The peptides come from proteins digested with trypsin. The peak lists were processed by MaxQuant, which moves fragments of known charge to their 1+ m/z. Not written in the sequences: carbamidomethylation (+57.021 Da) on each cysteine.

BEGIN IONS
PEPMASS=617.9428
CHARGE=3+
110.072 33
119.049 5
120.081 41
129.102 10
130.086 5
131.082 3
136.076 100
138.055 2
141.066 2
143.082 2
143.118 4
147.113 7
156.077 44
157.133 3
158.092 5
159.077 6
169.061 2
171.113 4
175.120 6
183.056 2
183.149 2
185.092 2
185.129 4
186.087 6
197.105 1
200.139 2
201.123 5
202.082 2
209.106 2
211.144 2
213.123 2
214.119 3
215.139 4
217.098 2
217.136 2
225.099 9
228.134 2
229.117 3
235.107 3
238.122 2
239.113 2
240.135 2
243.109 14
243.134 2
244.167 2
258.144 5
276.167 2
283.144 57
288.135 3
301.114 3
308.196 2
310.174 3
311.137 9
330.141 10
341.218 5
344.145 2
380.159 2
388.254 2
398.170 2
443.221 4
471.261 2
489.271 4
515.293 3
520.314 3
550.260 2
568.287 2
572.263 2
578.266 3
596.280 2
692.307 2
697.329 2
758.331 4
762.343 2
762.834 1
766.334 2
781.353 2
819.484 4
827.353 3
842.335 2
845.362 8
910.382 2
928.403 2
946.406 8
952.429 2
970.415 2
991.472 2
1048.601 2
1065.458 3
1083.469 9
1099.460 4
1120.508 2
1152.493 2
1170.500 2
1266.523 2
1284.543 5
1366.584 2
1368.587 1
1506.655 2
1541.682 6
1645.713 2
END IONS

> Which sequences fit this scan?
YFSAVNSHTSGEELSSH
Posterior probability: 99%

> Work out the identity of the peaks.
immonium H = 110.072; immonium F = 120.081; SA-CO internal = 131.082; immonium Y = 136.076; SA-H2O internal = 141.066; AV-CO internal = 143.118; y1 = 156.077; SA internal = 159.077; AV internal = 171.113; LS internal = 201.123; NS internal = 202.082; VN internal = 214.119; EL-CO internal = 215.139; FS-H2O internal = 217.098; y2-H2O = 225.099; FS internal = 235.107; HT internal = 239.113; SAV-H2O internal = 240.135; y2 = 243.109; EL internal = 243.134; SAV internal = 258.144; a2 = 283.144; b2 = 311.137; y3 = 330.141; b3-H2O = 380.159; b3 = 398.170; y4 = 443.221; b5-H2O = 550.260; y5 = 572.263; y13++ = 692.307; y7 = 758.331; y15-H2O++ = 762.343; y15-NH3++ = 762.834; y8-H2O = 827.353; y8 = 845.362; y9-H2O = 928.403; y9 = 946.406; y10-H2O = 1065.458; y10 = 1083.469; y11-H2O = 1152.493; y11 = 1170.500; y12-H2O = 1266.523; y12 = 1284.543; y13-NH3 = 1366.584; y15 = 1541.682